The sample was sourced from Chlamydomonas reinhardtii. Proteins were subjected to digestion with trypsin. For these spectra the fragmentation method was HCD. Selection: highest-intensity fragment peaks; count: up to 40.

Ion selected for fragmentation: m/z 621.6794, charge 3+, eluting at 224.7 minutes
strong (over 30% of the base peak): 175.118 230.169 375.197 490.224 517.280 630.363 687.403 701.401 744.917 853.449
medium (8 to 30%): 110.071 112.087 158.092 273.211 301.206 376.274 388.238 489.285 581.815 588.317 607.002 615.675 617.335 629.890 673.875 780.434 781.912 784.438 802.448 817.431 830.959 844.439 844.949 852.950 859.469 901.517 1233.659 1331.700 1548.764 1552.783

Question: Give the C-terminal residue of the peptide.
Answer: Residue: arginine (R).

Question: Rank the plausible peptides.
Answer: (tmt)-ASEIATVK(tmt)DDAER
Chance of being right: 0.99

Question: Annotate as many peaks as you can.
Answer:
- 175.12: y1+
- 375.20: y3+
- 744.92: b10++
- 230.17: intact tag
- 517.28: b3+
- 490.22: y4+
- 687.40: b9++
- 630.36: b4+
- 701.40: b5+
- 844.95: b12++
- 301.21: b1+
- 781.91: y12++
- 802.45: b6+
- 273.21: a1+
- 1233.66: y9+
- 673.88: y10++
- 158.09: y1-NH3+
- 629.89: b8++
- 784.44: b6-H2O+
- 388.24: b2+
- 617.34: y9++
- 615.68: prec-H2O+++
- 489.29: a3+
- 780.43: b11++
- 588.32: int(K(tmt)DD)
- 901.52: b7+
- 112.09: imm R-NH3
- 581.82: y8++

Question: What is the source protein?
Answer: Dynein gamma chain, flagellar outer arm (ODA2, Q39575), residues 3112 to 3124; the same sequence is also encoded elsewhere (other genes: 1).

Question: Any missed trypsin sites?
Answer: No cut occurred after K8, so the count is 1.

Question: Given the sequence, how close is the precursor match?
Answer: Taking 621.6790 as the calculated m/z, the error equals +0.7 ppm.

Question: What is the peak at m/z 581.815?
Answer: That's y8++ at m/z 581.815, in other words the last 8 residues (TVKDDAER), charge 2+.